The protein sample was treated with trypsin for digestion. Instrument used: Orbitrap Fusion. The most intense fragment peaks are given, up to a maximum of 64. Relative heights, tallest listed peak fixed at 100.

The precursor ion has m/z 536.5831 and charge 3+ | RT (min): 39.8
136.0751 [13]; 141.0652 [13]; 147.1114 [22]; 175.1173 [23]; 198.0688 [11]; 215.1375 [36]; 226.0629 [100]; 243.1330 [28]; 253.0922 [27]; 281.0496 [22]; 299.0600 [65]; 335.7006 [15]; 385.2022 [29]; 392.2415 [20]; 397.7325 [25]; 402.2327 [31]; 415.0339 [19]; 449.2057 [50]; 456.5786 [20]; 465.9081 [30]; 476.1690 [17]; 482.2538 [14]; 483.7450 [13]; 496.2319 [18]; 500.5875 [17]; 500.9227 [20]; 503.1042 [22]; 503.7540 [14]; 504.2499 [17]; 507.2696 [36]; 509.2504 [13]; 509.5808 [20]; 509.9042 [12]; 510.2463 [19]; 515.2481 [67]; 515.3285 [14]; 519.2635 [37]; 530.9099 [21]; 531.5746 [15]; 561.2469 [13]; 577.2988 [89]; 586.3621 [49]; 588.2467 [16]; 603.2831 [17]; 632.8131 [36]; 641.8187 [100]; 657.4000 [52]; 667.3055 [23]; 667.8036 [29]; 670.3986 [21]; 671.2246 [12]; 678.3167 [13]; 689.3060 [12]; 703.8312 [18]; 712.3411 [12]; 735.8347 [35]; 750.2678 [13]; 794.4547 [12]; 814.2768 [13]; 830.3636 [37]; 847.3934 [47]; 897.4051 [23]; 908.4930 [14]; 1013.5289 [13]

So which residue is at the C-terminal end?
Arginine [R].

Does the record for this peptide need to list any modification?
Yes, the peptide has oxidation on M5.

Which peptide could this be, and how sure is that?
HDGGM[Oxidation]DANHAAQLVR
Probability correct: 0.99

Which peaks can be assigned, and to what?
175.12: y1, 515.33: y4, 586.36: y5, 657.40: y6, 794.45: y7, 397.73: y7 2+, 908.49: y8, 678.32: y13 2+, 735.83: y14 2+, 253.09: b2, 814.28: b8, 476.17: b9 2+, 515.25: p-CH4SO 3+, 530.91: p-NH3 3+

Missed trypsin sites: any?
There are none.

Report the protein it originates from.
Phosphocarrier, HPr family (CLOSTASPAR_03272, C0D1Y3, [Clostridium] asparagiforme), residues 10 to 24.

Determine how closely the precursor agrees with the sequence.
With a calculated m/z of 536.5830, the error comes to +0.3 ppm.

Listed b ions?
b2, b8 and b9.